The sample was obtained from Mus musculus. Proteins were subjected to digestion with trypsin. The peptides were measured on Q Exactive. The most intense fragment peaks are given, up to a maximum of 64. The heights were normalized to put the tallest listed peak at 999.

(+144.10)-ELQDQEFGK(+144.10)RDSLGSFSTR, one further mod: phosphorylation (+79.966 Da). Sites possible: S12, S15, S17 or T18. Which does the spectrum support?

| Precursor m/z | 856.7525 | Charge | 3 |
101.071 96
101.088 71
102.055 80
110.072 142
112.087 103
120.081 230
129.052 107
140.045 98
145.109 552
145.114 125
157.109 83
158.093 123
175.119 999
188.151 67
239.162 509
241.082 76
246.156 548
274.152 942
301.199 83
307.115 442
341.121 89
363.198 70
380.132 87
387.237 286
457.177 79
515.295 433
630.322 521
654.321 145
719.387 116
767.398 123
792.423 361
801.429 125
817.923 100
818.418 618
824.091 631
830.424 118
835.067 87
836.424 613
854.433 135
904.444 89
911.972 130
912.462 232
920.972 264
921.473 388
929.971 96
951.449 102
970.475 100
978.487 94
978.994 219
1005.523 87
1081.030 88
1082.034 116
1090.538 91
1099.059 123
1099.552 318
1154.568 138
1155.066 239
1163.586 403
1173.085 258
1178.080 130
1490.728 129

The modification is on S12: (+144.10)-ELQDQEFGK(+144.10)RDS(+79.97)LGSFSTR. The site that agrees with y6 at 654.321 and y7 at 767.398 is S12 and not S15. Looking at y3 at 363.198, y6 at 654.321 and y7 at 767.398, the match is with S12, not with S17. For y3 at 363.198, y6 at 654.321 and y7 at 767.398, S12 gives a match and placement on T18 gives none.

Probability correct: 98%
Ion assignments: [(101.07, "imm(Q)"), (102.06, "imm(E)"), (112.09, "imm(R-17)"), (120.08, "imm(F)"), (145.11, "cleaved tag"), (157.11, "y1-18"), (158.09, "y1-17"), (175.12, "y1"), (246.16, "a1"), (274.15, "b1"), (363.20, "y3"), (387.24, "b2"), (515.30, "b3"), (630.32, "b4"), (654.32, "y6"), (767.40, "y7"), (792.42, "y13-98^2"), (817.92, "b11^2"), (824.09, "precursor-98^3"), (836.42, "y8-98"), (920.97, "y15-98^2"), (921.47, "y15-98^2 M+1"), (951.45, "y9-98"), (978.49, "y16-98^2"), (1099.06, "y18-98^2")]